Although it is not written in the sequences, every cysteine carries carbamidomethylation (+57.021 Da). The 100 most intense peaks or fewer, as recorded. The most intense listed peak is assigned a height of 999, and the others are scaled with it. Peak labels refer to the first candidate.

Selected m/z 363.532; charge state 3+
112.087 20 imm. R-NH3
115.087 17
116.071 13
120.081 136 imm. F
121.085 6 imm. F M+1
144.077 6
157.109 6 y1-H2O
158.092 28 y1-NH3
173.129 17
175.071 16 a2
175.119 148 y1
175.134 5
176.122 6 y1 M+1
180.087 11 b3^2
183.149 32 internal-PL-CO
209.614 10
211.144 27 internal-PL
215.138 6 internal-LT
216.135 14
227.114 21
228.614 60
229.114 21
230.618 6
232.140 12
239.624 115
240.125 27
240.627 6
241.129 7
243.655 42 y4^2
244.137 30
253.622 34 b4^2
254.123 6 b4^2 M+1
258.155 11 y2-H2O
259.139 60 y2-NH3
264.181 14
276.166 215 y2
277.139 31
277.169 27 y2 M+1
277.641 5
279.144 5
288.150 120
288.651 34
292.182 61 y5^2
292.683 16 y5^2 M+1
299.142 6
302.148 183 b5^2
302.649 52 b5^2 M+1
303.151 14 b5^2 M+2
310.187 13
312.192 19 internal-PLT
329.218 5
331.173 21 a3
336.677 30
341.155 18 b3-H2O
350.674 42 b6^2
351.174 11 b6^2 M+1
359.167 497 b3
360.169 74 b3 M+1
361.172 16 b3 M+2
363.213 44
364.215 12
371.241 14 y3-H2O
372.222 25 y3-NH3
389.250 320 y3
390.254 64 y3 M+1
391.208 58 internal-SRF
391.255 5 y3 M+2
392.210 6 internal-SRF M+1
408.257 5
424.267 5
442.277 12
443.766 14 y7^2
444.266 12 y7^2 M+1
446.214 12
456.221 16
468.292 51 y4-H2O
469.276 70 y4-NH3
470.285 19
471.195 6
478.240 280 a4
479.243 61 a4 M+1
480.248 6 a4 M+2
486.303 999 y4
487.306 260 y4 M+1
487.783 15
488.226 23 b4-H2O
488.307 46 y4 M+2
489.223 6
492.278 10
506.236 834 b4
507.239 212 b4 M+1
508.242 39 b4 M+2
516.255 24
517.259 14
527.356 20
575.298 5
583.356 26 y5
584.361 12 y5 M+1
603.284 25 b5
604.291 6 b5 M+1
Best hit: DSRFPPLTR (99%)
Formula: C48H77N15O14; Calculated monoisotopic mass: 1087.5774 Da; Share of listed intensity explained: 86%; Bond coverage: 7 of 8; Protein match: AMMECR1-like protein (AMMECR1L, Q6DCA0); Organism: Homo sapiens; Measured neutral mass: 1087.574 Da; Order not shown by the fragments: D1-S2

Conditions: Source organism: Homo sapiens. The protein sample was treated with trypsin for digestion. MS/MS fragmentation: HCD.